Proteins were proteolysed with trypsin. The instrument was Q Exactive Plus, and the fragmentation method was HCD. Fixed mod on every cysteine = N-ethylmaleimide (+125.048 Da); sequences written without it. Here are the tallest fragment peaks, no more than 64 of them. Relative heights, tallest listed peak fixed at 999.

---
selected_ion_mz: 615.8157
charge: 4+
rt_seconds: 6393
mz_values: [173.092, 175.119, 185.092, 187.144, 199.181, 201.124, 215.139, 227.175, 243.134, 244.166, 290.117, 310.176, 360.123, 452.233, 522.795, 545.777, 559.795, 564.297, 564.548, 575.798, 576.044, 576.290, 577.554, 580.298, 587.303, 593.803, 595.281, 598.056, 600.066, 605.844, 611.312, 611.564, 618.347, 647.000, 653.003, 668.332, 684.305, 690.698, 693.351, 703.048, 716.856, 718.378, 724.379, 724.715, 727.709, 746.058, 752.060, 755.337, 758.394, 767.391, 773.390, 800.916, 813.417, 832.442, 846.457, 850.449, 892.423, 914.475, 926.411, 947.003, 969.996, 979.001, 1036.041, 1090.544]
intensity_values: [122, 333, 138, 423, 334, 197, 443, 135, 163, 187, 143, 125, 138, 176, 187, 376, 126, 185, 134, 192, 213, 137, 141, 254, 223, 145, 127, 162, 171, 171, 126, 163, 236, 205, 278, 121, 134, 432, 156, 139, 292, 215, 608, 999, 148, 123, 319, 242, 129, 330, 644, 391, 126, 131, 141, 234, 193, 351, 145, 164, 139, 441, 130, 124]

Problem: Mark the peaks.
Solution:
m/z 310.176: y2
m/z 813.417: y6
m/z 693.351: y11²⁺
m/z 800.916: y13²⁺
m/z 850.449: y14²⁺
m/z 979.001: y16²⁺
m/z 653.003: y16³⁺
m/z 690.698: y17³⁺
m/z 724.379: y18³⁺
m/z 773.390: y19³⁺
m/z 580.298: y19⁴⁺
m/z 598.056: y20⁴⁺
m/z 290.117: b3
m/z 947.003: y16-CH4SO²⁺
m/z 969.996: y16-H2O²⁺
m/z 611.312: precursor-H2O⁴⁺
m/z 611.564: precursor-NH3⁴⁺
m/z 724.715: y18³⁺ 13C

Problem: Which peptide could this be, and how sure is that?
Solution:
1) AAM(+15.99)TIEQVSKTEQLTKEM(+15.99)VYK, very high